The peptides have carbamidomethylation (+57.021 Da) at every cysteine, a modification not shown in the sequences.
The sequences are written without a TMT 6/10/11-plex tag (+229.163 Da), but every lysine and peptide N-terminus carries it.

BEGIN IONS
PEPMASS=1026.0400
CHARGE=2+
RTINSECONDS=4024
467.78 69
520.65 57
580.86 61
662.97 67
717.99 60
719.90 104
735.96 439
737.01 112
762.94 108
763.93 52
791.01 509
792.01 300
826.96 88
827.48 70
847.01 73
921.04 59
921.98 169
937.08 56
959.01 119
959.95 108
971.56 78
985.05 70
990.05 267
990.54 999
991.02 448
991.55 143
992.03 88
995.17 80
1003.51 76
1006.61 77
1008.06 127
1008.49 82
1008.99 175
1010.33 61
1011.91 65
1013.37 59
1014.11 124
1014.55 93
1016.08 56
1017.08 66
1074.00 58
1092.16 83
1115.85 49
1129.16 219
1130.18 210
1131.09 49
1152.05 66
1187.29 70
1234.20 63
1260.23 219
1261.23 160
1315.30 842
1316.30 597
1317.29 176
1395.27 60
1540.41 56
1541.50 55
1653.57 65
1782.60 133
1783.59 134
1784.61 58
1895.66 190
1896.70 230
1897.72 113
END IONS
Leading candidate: FASQGAPAGLGEPQLELH
Match confidence: 0.99
Modified residues: only the fixed ones | Mass error: -1.6 ppm | Matched intensity: 51% | Cleavages seen: 11 of 17 | Neutral mass: 2050.065 Da
Fragment annotation:
| m/z | ion |
|---|---|
| 662.97 | b4 |
| 717.99 | y6-H2O |
| 719.90 | b5 |
| 735.96 | y6 |
| 737.01 | y6 M+1 |
| 762.94 | a6 |
| 791.01 | b6 |
| 792.01 | b6 M+1 |
| 847.01 | y7-H2O |
| 921.98 | y8 |
| 1016.08 | b9 |
| 1092.16 | y10 |
| 1129.16 | b10 |
| 1260.23 | y12 |
| 1261.23 | y12 M+1 |
| 1315.30 | b12 |
| 1316.30 | b12 M+1 |
| 1395.27 | b13-NH3 |
| 1540.41 | b14 |
| 1541.50 | b14 M+1 |
| 1653.57 | b15 |
| 1782.60 | b16 |
| 1783.59 | b16 M+1 |
| 1895.66 | b17 |
| 1896.70 | b17 M+1 |

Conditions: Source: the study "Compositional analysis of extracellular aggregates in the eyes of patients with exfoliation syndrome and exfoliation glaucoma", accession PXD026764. Sample organism: Homo sapiens. Sample details: material: lens capsule; fraction: 21% acetonitrile elution step. Protease used: trypsin. Instrument and fragmentation method: Orbitrap Fusion, CID. The fragment scans are low resolution (about ±0.5 m/z).